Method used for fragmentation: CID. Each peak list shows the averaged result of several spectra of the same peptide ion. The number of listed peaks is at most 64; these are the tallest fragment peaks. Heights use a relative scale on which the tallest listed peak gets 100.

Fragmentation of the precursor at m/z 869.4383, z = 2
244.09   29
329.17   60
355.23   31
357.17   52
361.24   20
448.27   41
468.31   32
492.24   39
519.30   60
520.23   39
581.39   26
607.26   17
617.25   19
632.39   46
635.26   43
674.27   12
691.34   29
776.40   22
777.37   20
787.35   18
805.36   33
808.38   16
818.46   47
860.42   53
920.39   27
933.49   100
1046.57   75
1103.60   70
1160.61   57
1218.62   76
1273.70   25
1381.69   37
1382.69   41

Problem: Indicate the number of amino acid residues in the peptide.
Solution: The peptide is 16 residues long.

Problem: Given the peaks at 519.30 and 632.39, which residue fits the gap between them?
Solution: The difference is 113.09, which corresponds to leucine or isoleucine (L/I), residue mass 113.08.

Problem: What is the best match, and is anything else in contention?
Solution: GEGLYDGLDWLASTLK
Match probability: 0.99
Competing matches: none found

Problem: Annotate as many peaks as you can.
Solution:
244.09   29 [b3]
329.17   60 [a4]
355.23   31 [unassigned]
357.17   52 [b4]
361.24   20 [y3]
448.27   41 [y4]
468.31   32 [unassigned]
492.24   39 [a5]
519.30   60 [y5]
520.23   39 [b5]
581.39   26 [unassigned]
607.26   17 [a6]
617.25   19 [b6-H2O]
632.39   46 [y6]
635.26   43 [b6]
674.27   12 [b7-H2O]
691.34   29 [y12²⁺]
776.40   22 [y14²⁺]
777.37   20 [a8]
787.35   18 [b8-H2O]
805.36   33 [b8]
808.38   16 [unassigned]
818.46   47 [y7]
860.42   53 [p-H2O²⁺]
920.39   27 [b9]
933.49   100 [y8]
1046.57   75 [y9]
1103.60   70 [y10]
1160.61   57 [unassigned]
1218.62   76 [y11]
1273.70   25 [unassigned]
1381.69   37 [y12]
1382.69   41 [y12 iso1]

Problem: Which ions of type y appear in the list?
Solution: y3, y4, y5, y6, y7, y8, y9, y10, y11, y12 and y14.